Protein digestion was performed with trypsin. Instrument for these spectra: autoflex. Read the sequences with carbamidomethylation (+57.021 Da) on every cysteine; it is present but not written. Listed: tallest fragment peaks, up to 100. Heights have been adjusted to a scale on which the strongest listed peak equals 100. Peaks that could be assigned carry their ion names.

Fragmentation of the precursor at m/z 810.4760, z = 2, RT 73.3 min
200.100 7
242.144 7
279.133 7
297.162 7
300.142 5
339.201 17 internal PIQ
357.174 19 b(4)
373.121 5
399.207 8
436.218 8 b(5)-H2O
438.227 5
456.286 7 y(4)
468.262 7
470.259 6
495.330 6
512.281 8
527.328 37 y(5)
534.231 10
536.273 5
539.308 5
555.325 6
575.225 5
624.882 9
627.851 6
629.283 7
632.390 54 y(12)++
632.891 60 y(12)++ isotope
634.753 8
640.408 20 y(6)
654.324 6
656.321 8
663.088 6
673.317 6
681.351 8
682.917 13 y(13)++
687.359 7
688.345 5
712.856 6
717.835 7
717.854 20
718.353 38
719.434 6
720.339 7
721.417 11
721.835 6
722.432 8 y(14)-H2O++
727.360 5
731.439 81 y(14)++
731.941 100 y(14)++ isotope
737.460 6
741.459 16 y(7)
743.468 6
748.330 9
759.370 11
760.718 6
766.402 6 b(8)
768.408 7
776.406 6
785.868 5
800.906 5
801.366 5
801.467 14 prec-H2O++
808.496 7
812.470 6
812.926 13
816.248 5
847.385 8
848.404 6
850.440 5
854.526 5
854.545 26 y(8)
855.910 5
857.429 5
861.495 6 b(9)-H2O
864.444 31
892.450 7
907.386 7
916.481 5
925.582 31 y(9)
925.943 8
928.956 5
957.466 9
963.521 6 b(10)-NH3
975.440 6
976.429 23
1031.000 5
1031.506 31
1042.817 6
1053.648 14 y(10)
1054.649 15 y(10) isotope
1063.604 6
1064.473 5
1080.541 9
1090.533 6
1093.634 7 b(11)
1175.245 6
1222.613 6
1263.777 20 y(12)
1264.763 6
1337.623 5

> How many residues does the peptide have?
Peptide length = 16 residues.

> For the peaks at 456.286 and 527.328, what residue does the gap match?
With a residue mass of 71.037, alanine (A) matches the gap of 71.042.

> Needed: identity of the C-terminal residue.
The residue is arginine (R).

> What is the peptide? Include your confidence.
SAPTPIQALTLAPAIR
Chance of being right: 99%

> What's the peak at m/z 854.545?
m/z 854.545 is assigned as y(8), that is, the last 8 residues (LTLAPAIR), charge 1+.

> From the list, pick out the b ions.
b4, b8 and b11.

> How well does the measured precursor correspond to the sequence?
The m/z calculates to 810.4776, so the error is -2.0 ppm.